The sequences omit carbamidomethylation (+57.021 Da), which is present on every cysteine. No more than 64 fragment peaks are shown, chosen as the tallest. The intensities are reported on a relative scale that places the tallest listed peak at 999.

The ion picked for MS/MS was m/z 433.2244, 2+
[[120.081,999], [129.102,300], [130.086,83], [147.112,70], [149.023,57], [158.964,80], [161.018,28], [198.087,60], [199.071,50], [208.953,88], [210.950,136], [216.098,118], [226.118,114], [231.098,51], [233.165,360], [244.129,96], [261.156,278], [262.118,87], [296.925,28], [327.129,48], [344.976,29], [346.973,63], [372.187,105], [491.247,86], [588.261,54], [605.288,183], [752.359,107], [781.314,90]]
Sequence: LFNTENK
How sure: 99%
Elemental formula: C38H60N10O13 | Calculated mass: 864.4341 Da | Error: +0.1 ppm | Share of listed intensity explained: 79% | Bonds covered: 5 of 6 | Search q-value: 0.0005 | Organism: Rattus norvegicus | Peptide ends: one end was not made by the enzyme
Peaks accounted for: 120.081 [immonium F], 233.165 [a(2)], 129.102 [y(1)-H2O], 261.156 [b(2)], 605.288 [b(5)], 216.098 [int NT], 752.359 [y(6)], 372.187 [y(3)-H2O], 244.129 [y(2)-NH3], 262.118 [int FN], 491.247 [y(4)], 130.086 [y(1)-NH3], 147.112 [y(1)], 198.087 [int NT-H2O], 588.261 [b(5)-NH3], 231.098 [int TE]

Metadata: Organism of origin: Rattus norvegicus. The sample: method: nanoLC-MS/MS, data-dependent acquisition, label-free. The digesting enzyme was trypsin.